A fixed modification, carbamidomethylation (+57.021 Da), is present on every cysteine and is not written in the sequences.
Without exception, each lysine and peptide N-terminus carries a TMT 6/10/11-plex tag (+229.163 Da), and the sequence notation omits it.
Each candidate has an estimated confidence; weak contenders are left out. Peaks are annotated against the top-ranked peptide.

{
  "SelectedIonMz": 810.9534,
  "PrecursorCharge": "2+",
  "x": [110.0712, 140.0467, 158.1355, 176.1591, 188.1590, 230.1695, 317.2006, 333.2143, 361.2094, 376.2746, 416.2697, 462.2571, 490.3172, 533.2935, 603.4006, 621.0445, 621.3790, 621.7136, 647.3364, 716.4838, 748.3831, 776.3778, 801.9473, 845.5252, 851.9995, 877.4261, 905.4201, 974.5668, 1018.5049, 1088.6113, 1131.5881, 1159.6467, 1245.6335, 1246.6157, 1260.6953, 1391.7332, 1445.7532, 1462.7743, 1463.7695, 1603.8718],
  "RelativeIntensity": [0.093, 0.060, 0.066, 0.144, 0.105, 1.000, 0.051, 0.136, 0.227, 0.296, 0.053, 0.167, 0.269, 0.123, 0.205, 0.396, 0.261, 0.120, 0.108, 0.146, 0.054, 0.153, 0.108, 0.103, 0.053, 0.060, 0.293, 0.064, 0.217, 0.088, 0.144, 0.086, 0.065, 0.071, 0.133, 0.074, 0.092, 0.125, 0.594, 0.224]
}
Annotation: {"230.1695": "tag ion", "333.2143": "a1", "361.2094": "b1", "376.2746": "y1", "462.2571": "b2", "490.3172": "y2", "533.2935": "b3", "603.4006": "y3", "647.3364": "b4", "716.4838": "y4", "748.3831": "a5", "776.3778": "b5", "801.9473": "prec-H2O(2+)", "845.5252": "y5", "877.4261": "a6", "905.4201": "b6", "974.5668": "y6", "1018.5049": "b7", "1088.6113": "y7", "1131.5881": "b8", "1159.6467": "y8", "1245.6335": "b9", "1260.6953": "y9"}
Top hit: MTANEELLNK
How sure: 99%
Formula: C64[13C]8H123N15[15N]2O22S
Precursor mass error: -2.2 ppm
Explained intensity: 62%
Cleavages seen: 9 of 9
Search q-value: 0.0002
Precursor neutral mass: 1619.892 Da
Residues whose order the peaks leave open: none

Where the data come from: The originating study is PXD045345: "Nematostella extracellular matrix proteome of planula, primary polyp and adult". Organism: Nematostella vectensis. For digestion, trypsin was used. Instrument: Q Exactive.